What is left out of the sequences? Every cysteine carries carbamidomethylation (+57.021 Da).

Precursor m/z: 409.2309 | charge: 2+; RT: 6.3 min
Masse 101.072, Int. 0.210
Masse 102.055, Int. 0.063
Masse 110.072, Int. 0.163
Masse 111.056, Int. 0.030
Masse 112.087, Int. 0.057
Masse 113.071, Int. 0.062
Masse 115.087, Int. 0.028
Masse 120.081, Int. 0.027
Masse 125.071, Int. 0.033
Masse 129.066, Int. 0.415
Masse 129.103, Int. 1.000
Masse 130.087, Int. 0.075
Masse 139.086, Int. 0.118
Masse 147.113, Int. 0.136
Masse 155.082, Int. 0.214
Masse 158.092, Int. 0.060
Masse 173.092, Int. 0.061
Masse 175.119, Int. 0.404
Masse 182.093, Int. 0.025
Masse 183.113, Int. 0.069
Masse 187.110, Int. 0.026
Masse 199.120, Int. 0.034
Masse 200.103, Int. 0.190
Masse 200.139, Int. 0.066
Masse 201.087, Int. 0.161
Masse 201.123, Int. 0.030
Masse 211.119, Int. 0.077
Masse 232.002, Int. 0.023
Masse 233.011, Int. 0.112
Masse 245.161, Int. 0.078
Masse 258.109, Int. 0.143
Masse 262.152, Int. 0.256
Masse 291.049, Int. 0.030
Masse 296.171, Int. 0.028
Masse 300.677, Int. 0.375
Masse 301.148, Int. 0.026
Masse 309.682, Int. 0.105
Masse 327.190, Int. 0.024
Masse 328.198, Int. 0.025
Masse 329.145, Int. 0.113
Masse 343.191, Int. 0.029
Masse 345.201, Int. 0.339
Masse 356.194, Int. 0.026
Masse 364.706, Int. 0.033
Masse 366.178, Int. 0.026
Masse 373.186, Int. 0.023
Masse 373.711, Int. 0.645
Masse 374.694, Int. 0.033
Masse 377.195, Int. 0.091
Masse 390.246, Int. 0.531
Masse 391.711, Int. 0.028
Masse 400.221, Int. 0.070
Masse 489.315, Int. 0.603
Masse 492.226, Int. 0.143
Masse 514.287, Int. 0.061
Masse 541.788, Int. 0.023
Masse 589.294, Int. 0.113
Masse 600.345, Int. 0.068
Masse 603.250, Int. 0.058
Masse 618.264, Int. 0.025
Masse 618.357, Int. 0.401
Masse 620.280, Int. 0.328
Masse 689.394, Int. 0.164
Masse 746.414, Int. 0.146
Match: AGAEVKSR - very high
Mods: none; Molecular formula: C33H60N12O12; Explained intensity: 63%; Bond coverage: 7 of 7; Protein's organism: Homo sapiens; Neutral mass: 816.447 Da; Stretches of unproven order: none
What each peak is:
175.119 y1 +R
262.152 y2 +S
390.246 y3 +K
489.315 y4 +V
245.161 y4++
618.357 y5 +E
309.682 y5++
689.394 y6 +A
345.201 y6++
746.414 y7 +G
373.711 y7++
129.066 b2 +AG
200.103 b3 +A
329.145 b4 +E
158.092 y1-NH3
600.345 y5-H2O
300.677 y5-H2O++
364.706 y7-H2O++
111.056 b2-H2O
182.093 b3-H2O
101.072 a2
301.148 a4
400.221 p-H2O++
173.092 internal AE-CO
201.087 internal AE
258.109 internal GAE
102.055 E immonium
112.087 R-NH3 immonium

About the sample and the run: The sample was taken from Homo sapiens. Sample conditions: method: Q Exactive, LC-MS/MS. The peptides come from proteins digested with trypsin. Fragmentation = HCD.